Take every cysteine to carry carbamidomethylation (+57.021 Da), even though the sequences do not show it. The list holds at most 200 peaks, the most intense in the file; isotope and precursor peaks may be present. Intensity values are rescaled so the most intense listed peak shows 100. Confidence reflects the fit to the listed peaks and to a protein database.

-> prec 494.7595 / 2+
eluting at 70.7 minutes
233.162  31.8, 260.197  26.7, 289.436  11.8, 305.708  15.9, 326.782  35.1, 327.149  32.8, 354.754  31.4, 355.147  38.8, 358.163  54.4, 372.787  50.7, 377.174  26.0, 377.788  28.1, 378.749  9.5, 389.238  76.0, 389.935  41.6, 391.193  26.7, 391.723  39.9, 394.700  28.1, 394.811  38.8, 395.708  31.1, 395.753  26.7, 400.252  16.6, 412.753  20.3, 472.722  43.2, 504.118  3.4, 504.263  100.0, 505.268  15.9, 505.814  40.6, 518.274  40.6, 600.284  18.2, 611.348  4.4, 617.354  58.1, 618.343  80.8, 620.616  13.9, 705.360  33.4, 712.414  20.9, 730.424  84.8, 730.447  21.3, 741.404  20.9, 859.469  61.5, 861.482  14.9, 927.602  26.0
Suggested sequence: EEIIDELK
Estimated probability: 0.99
Modifications: none
Monoisotopic mass: 987.5124 Da
Matched intensity: 32%
Cleavages seen: 6 of 7
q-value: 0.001
Neutral mass: 987.504 Da
Stretches of unproven order: L7-K8
Peak annotations:
260.197 → y2
389.238 → y3
504.263 → y4
505.268 → y4 M+1
600.284 → b5
617.354 → y5
712.414 → y6-H2O
730.424 → y6
859.469 → y7

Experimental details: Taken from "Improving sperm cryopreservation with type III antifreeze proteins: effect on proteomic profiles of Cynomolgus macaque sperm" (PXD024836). The sample: organism: Macaca fascicularis; material: sperm. Digestion protease: trypsin. Instrument = timsTOF Pro.